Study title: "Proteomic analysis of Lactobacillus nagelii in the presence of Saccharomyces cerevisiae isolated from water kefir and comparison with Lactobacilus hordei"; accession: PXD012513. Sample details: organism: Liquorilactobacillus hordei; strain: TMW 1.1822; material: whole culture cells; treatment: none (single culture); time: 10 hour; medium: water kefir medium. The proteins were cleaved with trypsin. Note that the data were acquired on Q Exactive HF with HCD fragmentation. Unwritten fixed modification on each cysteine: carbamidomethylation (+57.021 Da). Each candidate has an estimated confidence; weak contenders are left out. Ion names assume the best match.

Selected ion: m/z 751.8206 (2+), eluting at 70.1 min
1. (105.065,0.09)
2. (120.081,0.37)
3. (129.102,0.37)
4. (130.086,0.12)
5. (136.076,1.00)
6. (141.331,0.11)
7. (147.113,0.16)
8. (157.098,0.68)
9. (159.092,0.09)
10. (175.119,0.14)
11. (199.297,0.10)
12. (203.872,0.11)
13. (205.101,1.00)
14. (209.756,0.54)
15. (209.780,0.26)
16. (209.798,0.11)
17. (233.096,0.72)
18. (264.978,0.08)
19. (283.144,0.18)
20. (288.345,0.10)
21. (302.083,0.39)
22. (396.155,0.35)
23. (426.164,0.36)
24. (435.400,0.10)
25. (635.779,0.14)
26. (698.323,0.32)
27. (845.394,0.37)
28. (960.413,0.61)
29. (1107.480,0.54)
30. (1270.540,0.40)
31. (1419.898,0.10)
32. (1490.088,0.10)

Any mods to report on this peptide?
No, nothing to report.

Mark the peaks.
y1 (147.113), y6 (698.323), y7 (845.394), y8 (960.413), y9 (1107.480), y10 (1270.540), y10++ (635.779), b2 (233.096), b3 (396.155), y1-H2O (129.102), y1-NH3 (130.086), a2 (205.101), internal YFD (426.164), imm. F (120.081), imm. Y (136.076)

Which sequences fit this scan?
TMYFDFGDNHQK (secure)

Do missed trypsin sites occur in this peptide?
None.

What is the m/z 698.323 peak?
Ion: y6. m/z: 698.323. Corresponds to the last 6 residues (GDNHQK), charge 1+.

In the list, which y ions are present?
y1, y6, y7, y8, y9 and y10.

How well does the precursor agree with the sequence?
-2.0 ppm, based on a calculated m/z of 751.8221.